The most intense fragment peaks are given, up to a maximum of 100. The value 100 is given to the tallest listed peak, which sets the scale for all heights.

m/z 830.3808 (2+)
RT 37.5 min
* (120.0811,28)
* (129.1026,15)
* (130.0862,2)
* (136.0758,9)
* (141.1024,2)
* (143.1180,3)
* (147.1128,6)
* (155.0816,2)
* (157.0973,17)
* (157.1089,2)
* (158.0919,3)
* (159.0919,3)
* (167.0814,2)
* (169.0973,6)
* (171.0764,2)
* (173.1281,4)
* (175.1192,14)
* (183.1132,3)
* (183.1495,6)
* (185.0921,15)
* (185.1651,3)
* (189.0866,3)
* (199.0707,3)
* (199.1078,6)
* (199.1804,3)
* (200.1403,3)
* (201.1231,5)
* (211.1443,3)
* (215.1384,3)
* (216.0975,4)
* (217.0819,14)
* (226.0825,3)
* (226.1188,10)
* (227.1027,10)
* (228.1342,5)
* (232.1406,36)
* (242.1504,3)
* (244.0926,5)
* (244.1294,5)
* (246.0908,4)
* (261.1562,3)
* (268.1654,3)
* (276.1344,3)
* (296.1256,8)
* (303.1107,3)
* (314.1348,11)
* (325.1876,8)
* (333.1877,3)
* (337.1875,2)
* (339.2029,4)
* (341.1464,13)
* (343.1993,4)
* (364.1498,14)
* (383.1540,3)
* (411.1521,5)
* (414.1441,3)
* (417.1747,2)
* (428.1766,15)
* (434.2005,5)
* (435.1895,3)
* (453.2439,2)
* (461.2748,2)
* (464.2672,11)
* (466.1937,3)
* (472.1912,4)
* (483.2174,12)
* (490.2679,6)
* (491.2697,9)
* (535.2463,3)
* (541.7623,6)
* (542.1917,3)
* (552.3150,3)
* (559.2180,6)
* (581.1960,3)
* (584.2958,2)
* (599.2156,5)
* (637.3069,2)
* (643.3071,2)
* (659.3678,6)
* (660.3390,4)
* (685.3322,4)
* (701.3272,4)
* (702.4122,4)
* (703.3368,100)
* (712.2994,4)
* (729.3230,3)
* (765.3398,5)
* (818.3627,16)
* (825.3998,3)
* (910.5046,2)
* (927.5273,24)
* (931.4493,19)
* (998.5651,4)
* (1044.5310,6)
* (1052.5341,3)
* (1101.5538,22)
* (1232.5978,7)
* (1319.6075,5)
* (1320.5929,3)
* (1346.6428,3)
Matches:
1. SPENMGLLDPATSDGR: 0.90
PTMs: none; Chemical formula: C67H110N20O27S; Calculated mass: 1658.7570 Da; Mass error: -6.0 ppm; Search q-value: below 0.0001; Organism: Mus musculus; Precursor neutral mass: 1658.747 Da; Order not shown by the fragments: S1-P2, P10-A11, S13-D14
Peak identities: 703.3368 y7 | 232.1406 y2 | 1101.5538 y11 | 931.4493 y9 | 157.0973 a2 | 818.3627 y8 | 428.1766 b4 | 185.0921 b2 | 175.1192 y1 | 341.1464 internal-PEN | 314.1348 b3 | 227.1027 internal-PE | 296.1256 b3-H2O | 1232.5978 y12 | 559.2180 b5 | 1044.5310 y10 | 199.1078 internal-PE-CO | 169.0973 internal-PA | 434.2005 y4 | 244.0926 internal-EN | 599.2156 b6-NH3 | 411.1521 b4-NH3 | 246.0908 internal-NM | 712.2994 b7-NH3 | 685.3322 y7-H2O | 701.3272 a7 | 216.0975 internal-EN-CO | 158.0919 y1-NH3 | 226.0825 internal-EN-H2O | 1346.6428 y13 | 189.0866 internal-TS | 535.2463 y5 | 303.1107 internal-NMG | 542.1917 b5-NH3 | 729.3230 b7 | 141.1024 internal-PA-CO | 167.0814 b2-H2O | 171.0764 internal-TS-H2O | 157.1089 y1-H2O | 417.1747 y4-NH3

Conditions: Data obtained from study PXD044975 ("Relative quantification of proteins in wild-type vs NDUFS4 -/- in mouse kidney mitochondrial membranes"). The sample analysed here came from Mus musculus. Conditions of this sample: material: kidney mitochondrial membranes; genotype: wild type; health: healthy; time: age 4-5 weeks. Proteins were cut into peptides with trypsin. Acquired on Q Exactive HF with HCD.